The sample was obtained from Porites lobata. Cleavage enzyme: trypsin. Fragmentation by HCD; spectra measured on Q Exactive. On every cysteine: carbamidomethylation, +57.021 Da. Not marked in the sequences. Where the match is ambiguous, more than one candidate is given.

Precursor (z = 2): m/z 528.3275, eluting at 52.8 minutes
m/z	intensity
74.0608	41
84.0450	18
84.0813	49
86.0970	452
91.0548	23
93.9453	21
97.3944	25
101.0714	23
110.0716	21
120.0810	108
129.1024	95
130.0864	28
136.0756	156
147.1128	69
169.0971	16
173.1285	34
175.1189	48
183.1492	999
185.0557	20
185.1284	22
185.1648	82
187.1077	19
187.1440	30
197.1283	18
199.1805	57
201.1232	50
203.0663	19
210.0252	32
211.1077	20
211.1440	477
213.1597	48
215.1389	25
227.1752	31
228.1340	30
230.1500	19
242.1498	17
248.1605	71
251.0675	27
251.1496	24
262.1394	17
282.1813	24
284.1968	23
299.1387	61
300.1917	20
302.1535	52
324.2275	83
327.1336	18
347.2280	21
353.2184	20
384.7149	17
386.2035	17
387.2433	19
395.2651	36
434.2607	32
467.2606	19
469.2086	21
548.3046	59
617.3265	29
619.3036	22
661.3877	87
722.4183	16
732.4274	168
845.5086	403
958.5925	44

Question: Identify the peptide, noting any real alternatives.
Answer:
1. PILALNSVTK (high)

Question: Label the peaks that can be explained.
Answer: [(183.15, "a2"), (211.14, "b2"), (86.10, "imm. L/I"), (845.51, "y8"), (732.43, "y7"), (129.10, "y1-H2O"), (661.39, "y6"), (324.23, "b3"), (248.16, "y2"), (147.11, "y1"), (548.30, "y5"), (199.18, "int. IL-CO"), (201.12, "int. VT"), (84.08, "imm. K-NH3"), (958.59, "y9"), (74.06, "imm. T"), (395.27, "b4"), (173.13, "int. VT-CO"), (434.26, "y4"), (227.18, "int. IL"), (228.13, "int. LN"), (130.09, "y1-NH3"), (185.13, "int. LA"), (347.23, "y3"), (187.11, "int. SV"), (230.15, "y2-H2O"), (386.20, "int. ALNS"), (169.10, "int. SV-H2O")]